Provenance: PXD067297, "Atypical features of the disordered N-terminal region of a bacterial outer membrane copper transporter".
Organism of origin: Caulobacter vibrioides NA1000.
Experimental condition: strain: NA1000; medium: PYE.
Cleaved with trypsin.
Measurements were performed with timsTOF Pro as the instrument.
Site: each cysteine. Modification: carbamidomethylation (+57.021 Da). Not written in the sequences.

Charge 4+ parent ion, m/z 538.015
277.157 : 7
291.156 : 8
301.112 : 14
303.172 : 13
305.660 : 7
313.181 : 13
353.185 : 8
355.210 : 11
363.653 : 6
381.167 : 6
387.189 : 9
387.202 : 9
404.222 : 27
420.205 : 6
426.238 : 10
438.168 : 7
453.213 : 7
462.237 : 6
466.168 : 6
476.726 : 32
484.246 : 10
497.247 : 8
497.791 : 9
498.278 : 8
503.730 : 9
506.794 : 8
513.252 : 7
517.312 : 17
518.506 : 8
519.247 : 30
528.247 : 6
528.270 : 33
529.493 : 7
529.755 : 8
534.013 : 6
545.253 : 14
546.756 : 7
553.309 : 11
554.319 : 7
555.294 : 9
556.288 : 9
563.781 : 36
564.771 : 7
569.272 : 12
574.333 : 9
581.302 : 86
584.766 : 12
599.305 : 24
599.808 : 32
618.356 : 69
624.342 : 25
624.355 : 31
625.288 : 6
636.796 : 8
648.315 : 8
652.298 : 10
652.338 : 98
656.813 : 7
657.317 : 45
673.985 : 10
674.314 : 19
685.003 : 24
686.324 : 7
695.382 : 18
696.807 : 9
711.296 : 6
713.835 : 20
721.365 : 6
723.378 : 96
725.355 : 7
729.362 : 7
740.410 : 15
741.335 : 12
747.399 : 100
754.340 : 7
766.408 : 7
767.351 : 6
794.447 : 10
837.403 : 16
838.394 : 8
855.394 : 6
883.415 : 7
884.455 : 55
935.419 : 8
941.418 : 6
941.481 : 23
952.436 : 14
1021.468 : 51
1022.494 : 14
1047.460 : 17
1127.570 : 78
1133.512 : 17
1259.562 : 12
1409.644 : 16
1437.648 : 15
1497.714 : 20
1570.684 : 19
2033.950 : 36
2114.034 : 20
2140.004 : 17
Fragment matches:
303.172 y3 +GAR
404.222 y4 +T
517.312 y5 +L
618.356 y6 +T
747.399 y7 +E
884.455 y8 +H
941.481 y9 +G
528.270 y10^2+ +N
563.781 y11^2+ +A
599.305 y12^2+ +A
656.813 y13^2+ +D
713.835 y14^2+ +N
1497.714 y15 +A
355.210 b3 +PTR
581.302 b5 +PE
291.156 b5^2+
652.338 b6 +A
723.378 b7 +A
952.436 b9 +ND
476.726 b9^2+
387.202 y4-NH3
462.237 y9-H2O^2+
1409.644 y14-NH3
2033.950 y20-H2O
353.185 b7-H2O^2+
935.419 b9-NH3
503.730 b10-NH3^2+
553.309 a5
624.342 a6
695.382 a7
301.112 AND internal
599.808 y12^2+ 13C
Best hit: PTRPEAANDAANGHETLTGAR
Estimated confidence: 0.99
Calculated monoisotopic mass: 2148.0308 Da | Cleavages seen: 15 of 20 | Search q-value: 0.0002 | From protein: Probable glycine dehydrogenase (decarboxylating) subunit 2 (gcvPB, Q9A354) | Position in protein: 7-27 | Order taken from the database: P1-R3, P4-E5, G19-R21